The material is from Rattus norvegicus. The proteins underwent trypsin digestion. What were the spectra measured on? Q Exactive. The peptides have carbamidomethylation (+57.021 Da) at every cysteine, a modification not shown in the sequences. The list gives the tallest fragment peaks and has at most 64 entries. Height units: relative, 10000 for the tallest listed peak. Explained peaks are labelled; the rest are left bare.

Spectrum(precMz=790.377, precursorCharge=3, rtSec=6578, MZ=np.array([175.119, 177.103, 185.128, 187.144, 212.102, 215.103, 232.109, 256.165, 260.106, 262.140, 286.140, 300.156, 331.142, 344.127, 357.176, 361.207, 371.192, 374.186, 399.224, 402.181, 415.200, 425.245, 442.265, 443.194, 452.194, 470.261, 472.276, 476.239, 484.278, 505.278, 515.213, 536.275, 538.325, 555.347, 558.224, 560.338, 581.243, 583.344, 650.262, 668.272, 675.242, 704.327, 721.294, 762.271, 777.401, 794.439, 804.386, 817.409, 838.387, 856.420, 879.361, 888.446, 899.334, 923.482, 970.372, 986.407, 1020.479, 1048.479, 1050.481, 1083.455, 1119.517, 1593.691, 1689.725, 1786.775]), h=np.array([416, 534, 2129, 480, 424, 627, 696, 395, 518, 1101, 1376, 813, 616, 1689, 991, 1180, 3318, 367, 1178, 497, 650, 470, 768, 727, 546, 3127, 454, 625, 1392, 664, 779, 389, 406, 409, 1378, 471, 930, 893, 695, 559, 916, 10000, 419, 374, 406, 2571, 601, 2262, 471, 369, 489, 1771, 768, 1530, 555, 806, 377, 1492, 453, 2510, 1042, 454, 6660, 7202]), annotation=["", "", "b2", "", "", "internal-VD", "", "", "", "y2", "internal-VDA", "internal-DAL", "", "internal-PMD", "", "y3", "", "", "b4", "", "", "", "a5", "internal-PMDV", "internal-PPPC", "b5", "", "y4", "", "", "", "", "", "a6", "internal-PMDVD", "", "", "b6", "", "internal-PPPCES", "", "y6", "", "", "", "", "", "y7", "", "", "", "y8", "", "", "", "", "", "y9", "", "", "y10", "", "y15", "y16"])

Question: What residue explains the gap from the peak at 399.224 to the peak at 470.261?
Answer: They sit 71.037 apart, and that matches alanine (A) (residue mass 71.037).

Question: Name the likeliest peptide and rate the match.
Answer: AIVDALPPPCESACALPMDVDK (prob. 99%)